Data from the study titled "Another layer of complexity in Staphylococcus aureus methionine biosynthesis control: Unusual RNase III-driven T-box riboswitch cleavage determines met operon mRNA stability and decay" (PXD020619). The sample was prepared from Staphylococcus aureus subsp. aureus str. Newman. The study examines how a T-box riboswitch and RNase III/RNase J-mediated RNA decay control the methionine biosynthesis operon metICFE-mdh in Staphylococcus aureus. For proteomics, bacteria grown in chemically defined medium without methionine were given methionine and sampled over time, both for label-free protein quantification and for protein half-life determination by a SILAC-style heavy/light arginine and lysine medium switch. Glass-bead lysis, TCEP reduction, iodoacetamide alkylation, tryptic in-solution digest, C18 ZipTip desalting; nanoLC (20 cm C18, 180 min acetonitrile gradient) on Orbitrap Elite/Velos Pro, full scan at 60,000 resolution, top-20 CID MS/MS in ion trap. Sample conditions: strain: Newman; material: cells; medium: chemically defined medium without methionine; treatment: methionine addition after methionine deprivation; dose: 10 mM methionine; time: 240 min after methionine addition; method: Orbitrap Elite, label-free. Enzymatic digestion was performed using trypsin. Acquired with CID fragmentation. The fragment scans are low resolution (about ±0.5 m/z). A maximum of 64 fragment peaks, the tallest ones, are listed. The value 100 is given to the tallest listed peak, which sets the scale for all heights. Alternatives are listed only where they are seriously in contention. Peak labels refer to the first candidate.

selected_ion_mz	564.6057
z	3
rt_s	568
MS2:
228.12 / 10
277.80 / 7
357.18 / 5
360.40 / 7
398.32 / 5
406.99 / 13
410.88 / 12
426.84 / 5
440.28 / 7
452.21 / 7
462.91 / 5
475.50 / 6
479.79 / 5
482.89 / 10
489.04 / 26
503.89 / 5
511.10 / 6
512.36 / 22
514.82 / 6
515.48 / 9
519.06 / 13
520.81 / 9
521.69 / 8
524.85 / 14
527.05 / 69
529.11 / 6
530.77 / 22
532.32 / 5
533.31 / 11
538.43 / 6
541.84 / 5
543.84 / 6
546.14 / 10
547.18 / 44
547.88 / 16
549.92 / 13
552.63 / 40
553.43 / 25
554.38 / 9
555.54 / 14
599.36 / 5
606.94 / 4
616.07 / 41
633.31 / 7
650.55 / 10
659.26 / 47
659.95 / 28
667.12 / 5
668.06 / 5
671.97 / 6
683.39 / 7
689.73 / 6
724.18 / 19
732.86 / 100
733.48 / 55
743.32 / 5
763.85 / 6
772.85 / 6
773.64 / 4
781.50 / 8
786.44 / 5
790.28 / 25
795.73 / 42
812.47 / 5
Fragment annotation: {"228.12": "b2", "357.18": "b3-H2O", "406.99": "y6(2+)", "489.04": "y12(3+)", "519.06": "y8(2+)", "527.05": "y13(3+)", "547.18": "y9(2+)", "599.36": "b5", "616.07": "y10(2+)", "659.26": "y11(2+)", "683.39": "y5", "732.86": "y12(2+)", "743.32": "b7", "790.28": "y13(2+)", "812.47": "y6"}
Proposed peptide: LNFSHGSHEEH[Carbamidomethyl]KGR (confidence 70%); else LNFSHGSHEEHK[Carbamidomethyl]GR (confidence 15%)
The peaks do not settle the modification site.
Source protein: Pyruvate kinase (pyk, Q99TG5)